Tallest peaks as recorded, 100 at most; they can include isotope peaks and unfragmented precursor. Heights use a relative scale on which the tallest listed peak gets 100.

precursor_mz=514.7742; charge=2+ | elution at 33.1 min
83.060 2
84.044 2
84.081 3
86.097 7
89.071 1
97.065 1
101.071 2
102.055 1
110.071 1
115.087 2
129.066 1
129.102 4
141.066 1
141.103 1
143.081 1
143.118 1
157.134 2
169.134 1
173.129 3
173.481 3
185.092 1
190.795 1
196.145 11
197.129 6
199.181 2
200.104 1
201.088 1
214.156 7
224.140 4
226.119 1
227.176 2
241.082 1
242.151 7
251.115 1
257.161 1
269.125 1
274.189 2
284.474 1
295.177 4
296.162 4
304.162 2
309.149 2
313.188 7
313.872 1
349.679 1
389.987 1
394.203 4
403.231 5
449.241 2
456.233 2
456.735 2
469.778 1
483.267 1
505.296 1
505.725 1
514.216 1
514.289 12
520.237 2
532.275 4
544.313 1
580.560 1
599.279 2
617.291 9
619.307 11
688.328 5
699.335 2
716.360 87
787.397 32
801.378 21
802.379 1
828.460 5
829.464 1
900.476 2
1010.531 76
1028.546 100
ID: QLAPSEERV
Confidence in the match: 99%
Modifications: none | Elemental formula: C43H73N13O16 | Share of listed intensity explained: 60% | Bonds covered: 8 of 8 | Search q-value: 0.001 | Taxon: Homo sapiens | Residues whose order the peaks leave open: none
Marked peaks: 84.044: imm E-H2O, 86.097: imm L/I, 101.071: a(1), 102.055: imm E, 185.092: internal PS, 214.156: a(2), 224.140: b(2)-H2O, 242.151: b(2), 257.161: y(2)-NH3, 274.189: y(2), 295.177: b(3)-H2O, 296.162: b(3)-NH3, 313.188: b(3), 349.679: y(6)-H2O^2, 394.203: y(7)^2, 403.231: y(3), 456.233: b(8)^2, 532.275: y(4), 599.279: internal PSEER, 619.307: y(5), 699.335: y(6)-NH3, 716.360: y(6), 787.397: y(7), 900.476: y(8), 1028.546: parent

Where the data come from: Sample from Homo sapiens. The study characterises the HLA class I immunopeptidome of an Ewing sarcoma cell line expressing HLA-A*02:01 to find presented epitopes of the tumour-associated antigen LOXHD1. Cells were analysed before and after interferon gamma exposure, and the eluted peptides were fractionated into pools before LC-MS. Recorded for this sample: run type: fraction series; strain: SK-N-MC expressing HLA-A*02:01; material: cells; health: Ewing sarcoma; treatment: untreated; extract: HLA class I peptides (bb7.2 immunoprecipitation); fraction: 1. These peptides were analyzed without prior protease digestion. Data acquired on Orbitrap Fusion.